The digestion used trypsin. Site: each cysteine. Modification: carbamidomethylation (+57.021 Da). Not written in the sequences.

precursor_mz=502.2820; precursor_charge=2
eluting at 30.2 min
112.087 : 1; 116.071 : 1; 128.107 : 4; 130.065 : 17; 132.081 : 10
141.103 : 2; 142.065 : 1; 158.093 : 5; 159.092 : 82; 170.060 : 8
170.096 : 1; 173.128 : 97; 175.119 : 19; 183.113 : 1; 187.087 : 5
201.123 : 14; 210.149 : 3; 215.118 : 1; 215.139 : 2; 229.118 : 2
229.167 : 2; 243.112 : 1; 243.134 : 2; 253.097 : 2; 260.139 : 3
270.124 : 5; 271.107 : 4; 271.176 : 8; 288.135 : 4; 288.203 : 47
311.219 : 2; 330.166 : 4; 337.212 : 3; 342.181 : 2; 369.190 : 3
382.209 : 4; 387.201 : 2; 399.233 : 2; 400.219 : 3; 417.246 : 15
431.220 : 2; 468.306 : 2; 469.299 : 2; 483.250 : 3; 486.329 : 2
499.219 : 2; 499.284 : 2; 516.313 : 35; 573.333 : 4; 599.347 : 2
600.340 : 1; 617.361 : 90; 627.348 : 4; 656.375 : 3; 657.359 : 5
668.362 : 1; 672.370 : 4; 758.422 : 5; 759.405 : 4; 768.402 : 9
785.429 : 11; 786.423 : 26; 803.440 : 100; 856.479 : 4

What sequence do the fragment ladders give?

The precursor m/z of 502.2820 at charge 2+ translates to a neutral mass of 1002.549 Da.

The y series is read from the C-terminus and starts from water plus a proton (19.018):
y1 175.119: +156.101 = R
y2 288.203: +113.084 = L/I
y3 417.246: +129.043 = E
y4 516.313: +99.067 = V
y5 617.361: +101.048 = T
y6 803.440: +186.079 = W
Last y ion to whole peptide (MH+): 200.12 = tentatively L/I + S, or T + V, order unknown

b series read N-terminus first; origin at a proton (1.007):
b2 201.123: +200.116 = tentatively L/I + S, or T + V, order unknown
b3 387.201: +186.078 = W

Partial sequence: [200.116 Da]WTVELR. L stands for leucine or isoleucine, which have the same mass.

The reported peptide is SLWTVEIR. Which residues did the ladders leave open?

SL accounts for the 200.116 gap (calc. 200.116).
Peptide mass: 1002.550 Da (calculated).

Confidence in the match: very strong, 99%
Interpreted peaks:
112.087	immonium R-NH3
158.093	y1-NH3
159.092	immonium W
173.128	a2
175.119	y1
183.113	b2-H2O
201.123	b2
215.139	internal-EI-CO
229.118	internal-VE
243.134	internal-EI
260.139	internal-WT-CO
270.124	internal-WT-H2O
271.176	y2-NH3
288.135	internal-WT
288.203	y2
330.166	internal-TVE
369.190	b3-H2O
387.201	b3
399.233	y3-H2O
400.219	y3-NH3
417.246	y3
499.284	y4-NH3
516.313	y4
599.347	y5-H2O
600.340	y5-NH3
617.361	y5
785.429	y6-H2O
803.440	y6